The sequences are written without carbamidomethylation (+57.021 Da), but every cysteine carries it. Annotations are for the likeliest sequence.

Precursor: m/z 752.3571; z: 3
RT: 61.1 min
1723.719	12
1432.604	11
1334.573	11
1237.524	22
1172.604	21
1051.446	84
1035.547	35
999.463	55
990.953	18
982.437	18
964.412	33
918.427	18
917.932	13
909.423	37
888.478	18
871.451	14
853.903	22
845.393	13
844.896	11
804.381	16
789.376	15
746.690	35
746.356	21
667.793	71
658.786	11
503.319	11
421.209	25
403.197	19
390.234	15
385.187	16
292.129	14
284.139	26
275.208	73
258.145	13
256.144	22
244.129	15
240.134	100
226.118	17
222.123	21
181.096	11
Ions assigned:
m/z 240.134: b2-H2O
m/z 244.129: DK internal
m/z 258.145: b2
m/z 275.208: y2
m/z 292.129: YQ internal
m/z 390.234: y3
m/z 403.197: b3-H2O
m/z 421.209: b3
m/z 503.319: y4
m/z 746.356: p-H2O^3
m/z 746.690: p-NH3^3
m/z 789.376: y12^2
m/z 844.896: y13-H2O^2
m/z 845.393: y13-NH3^2
m/z 853.903: y13^2
m/z 871.451: y7-NH3
m/z 888.478: y7
m/z 909.423: y14-NH3^2
m/z 917.932: y14^2
m/z 918.427: y14^2 13C
m/z 999.463: y15^2
m/z 1035.547: y8
m/z 1172.604: y9
Possible identities:
1. EKYQEEFEHFQQELDKK, probability 0.99
Modified residues: none | Formula: C101H147N25O34 | Monoisotopic mass: 2254.0542 Da | Bonds covered: 10 of 16 | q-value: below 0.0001 | Protein: Protein ERGIC-53 (LMAN1, P49257)

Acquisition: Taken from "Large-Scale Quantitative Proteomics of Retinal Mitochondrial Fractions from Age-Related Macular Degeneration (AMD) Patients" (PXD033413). This one is from Homo sapiens. Sample details: material: retinal pigment epithelium, organelle-enriched fraction; clinical group: no AMD (Minnesota Grading System stage 1). Protease: trypsin. The measurements were made on Orbitrap Fusion Lumos.